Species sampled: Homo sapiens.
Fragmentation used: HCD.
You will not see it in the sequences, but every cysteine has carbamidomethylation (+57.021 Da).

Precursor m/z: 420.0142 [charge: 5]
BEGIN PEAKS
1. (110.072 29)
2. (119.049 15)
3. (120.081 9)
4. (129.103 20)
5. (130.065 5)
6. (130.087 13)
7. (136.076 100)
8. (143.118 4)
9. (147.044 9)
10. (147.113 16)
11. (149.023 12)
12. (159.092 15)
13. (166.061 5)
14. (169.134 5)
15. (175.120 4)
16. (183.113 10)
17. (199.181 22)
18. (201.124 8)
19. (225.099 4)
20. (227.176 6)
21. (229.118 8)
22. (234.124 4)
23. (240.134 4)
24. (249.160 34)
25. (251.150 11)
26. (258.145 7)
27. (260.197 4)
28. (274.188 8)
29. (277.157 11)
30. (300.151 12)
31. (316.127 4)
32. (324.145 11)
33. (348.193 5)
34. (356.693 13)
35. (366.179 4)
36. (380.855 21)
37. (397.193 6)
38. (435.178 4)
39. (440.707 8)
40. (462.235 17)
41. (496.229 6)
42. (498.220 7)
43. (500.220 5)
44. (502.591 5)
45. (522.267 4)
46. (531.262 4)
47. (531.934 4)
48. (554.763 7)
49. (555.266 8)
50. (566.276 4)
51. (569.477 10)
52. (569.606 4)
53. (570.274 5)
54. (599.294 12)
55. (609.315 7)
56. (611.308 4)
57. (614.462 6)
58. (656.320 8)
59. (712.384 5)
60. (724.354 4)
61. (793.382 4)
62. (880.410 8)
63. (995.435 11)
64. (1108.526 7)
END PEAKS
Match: YLLDSHRPVGMDIHWEK - good, 90%
Modified residues: none; Chemical formula: C95H142N26O26S; Monoisotopic mass: 2095.0309 Da; Intensity explained: 62%; Backbone bonds with an ion: 7 of 16; From protein: Carbohydrate sulfotransferase 9 (CHST9, Q7L1S5); Residues: 336-352
What each peak is: H immonium = 110.072 | y1-H2O = 129.103 | y1-NH3 = 130.087 | Y immonium = 136.076 | y1 = 147.113 | W immonium = 159.092 | LL-CO internal = 199.181 | LD-CO internal = 201.124 | SH internal = 225.099 | LL internal = 227.176 | LD internal = 229.118 | a2 = 249.160 | IH internal = 251.150 | y2-H2O = 258.145 | b2 = 277.157 | y4²⁺ = 300.151 | WE internal = 316.127 | HW internal = 324.145 | y5²⁺ = 356.693 | DIH internal = 366.179 | y3 = 462.235 | DSHR internal = 496.229 | PVGMD internal = 500.220 | y13³⁺ = 531.262 | IHWE internal = 566.276 | y14³⁺ = 569.606 | y4 = 599.294 | y5 = 712.384